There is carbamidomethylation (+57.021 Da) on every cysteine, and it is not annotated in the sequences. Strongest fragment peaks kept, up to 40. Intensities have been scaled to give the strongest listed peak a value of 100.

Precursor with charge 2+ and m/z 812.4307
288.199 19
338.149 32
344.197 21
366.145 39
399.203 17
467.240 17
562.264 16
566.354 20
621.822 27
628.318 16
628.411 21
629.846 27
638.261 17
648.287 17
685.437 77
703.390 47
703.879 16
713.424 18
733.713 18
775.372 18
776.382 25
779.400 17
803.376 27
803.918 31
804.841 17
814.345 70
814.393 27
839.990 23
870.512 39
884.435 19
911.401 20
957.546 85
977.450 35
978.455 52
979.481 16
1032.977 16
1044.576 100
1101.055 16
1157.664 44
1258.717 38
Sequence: W[Dioxidation]FTLSSGQGQVLLR
Assignment confidence: probable
Molecular formula: C73H114N20O22
Backbone bonds with an ion: 9 of 13
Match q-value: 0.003
From protein: Extended synaptotagmin-1 (ESYT1, Q9BSJ8)
Precursor neutral mass: 1622.847 Da
Order taken from the database: G7-Q8, Q10-L12, L13-R14
Ion assignments:
y2: 288.199
a2: 338.149
b2: 366.145
b4-H2O: 562.264
y5: 628.411
y6: 685.437
y13++: 703.390
parent-NH3++: 803.918
y8: 870.512
y9: 957.546
y10: 1044.576
y11: 1157.664
y12: 1258.717

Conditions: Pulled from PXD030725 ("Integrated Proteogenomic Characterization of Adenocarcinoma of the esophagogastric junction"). Sample species: Homo sapiens. Conditions of this sample: material: esophagogastric junction tissue. Proteolysis: trypsin. Instrument | autoflex.